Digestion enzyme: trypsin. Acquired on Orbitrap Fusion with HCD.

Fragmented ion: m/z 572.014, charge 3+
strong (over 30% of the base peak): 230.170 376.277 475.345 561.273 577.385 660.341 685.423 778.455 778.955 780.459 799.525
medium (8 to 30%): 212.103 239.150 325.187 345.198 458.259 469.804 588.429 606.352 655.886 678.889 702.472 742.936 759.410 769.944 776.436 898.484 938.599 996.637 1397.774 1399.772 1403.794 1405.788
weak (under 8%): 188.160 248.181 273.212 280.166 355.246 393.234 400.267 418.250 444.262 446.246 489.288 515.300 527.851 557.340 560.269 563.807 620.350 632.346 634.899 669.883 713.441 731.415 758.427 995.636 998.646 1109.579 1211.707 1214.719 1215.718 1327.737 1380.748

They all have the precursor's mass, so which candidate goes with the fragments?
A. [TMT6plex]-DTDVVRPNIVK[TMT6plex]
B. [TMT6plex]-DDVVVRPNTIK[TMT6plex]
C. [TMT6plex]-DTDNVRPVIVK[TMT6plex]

It is A, [TMT6plex]-DTDVVRPNIVK[TMT6plex].

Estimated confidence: 99%
Fragment assignments:
- internal PN, 212.103
- cleaved tag, 230.170
- internal PNI, 325.187
- b1, 345.198
- internal VVR, 355.246
- y1, 376.277
- y5²⁺, 400.267
- a2, 418.250
- b2, 446.246
- b6²⁺, 458.259
- y6-NH3²⁺, 469.804
- y2, 475.345
- y7²⁺, 527.851
- b3, 561.273
- b8²⁺, 563.807
- y8²⁺, 577.385
- y3, 588.429
- b9²⁺, 620.350
- a4, 632.346
- y9²⁺, 634.899
- b4, 660.341
- b10²⁺, 669.883
- y10²⁺, 685.423
- y4, 702.472
- a5, 731.415
- b5, 759.410
- y5, 799.525
- b6-NH3, 898.484
- y6-NH3, 938.599
- b8-NH3, 1109.579